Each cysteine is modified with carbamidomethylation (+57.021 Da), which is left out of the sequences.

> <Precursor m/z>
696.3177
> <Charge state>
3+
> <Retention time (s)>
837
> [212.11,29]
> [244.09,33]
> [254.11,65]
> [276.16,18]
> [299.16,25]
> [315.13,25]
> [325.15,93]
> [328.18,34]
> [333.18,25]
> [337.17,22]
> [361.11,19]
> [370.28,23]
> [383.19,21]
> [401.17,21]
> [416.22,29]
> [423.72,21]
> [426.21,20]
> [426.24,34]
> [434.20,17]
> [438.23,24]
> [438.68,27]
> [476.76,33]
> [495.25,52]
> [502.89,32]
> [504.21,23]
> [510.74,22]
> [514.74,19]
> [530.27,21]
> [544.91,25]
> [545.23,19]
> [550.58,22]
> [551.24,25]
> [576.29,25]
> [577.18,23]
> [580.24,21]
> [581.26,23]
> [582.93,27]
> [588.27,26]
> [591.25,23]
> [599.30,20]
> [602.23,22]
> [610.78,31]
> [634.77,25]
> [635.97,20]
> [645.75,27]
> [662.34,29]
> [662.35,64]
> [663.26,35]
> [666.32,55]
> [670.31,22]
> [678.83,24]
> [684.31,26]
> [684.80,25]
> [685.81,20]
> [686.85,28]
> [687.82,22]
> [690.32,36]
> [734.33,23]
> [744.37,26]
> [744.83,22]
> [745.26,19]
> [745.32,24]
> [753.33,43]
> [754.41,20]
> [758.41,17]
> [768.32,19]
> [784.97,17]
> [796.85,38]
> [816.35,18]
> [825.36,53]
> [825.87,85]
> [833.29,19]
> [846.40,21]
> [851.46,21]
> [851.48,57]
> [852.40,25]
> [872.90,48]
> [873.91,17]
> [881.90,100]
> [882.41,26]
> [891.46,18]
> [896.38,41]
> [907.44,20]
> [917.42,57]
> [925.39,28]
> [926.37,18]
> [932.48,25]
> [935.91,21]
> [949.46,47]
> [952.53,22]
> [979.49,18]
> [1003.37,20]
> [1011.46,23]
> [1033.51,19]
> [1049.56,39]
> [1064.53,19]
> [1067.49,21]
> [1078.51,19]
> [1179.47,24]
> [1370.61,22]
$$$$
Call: [Glu->pyro-Glu]-EAAALGSHGSCSSEVEKETR - low
Ions assigned: b3 254.11 | y2 276.16 | b4 325.15 | b5 438.23 | b6 495.25 | y5 662.35 | y12++ 684.80 | parent-H2O+++ 690.32 | y13-NH3++ 744.83 | y13++ 753.33 | y14++ 796.85 | y15-H2O++ 816.35 | y15++ 825.36 | y15++ iso1 825.87 | y16-H2O++ 872.90 | y16++ 881.90 | y17++ 917.42 | y9 1064.53 | b13-H2O 1179.47

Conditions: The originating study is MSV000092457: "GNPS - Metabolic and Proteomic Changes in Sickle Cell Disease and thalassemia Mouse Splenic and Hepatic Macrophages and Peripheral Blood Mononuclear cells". The sample was prepared from Mus musculus. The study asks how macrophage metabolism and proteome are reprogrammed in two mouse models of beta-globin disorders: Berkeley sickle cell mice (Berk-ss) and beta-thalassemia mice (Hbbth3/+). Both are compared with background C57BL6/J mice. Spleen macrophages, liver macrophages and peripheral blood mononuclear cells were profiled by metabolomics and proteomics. Experimental condition: material: spleen macrophages; health: beta-thalassemia; genotype: Hbbth3/+ (heterozygous beta1/beta2 globin deletion). Cleavage enzyme: trypsin. The peptides were measured on timsTOF Pro 2.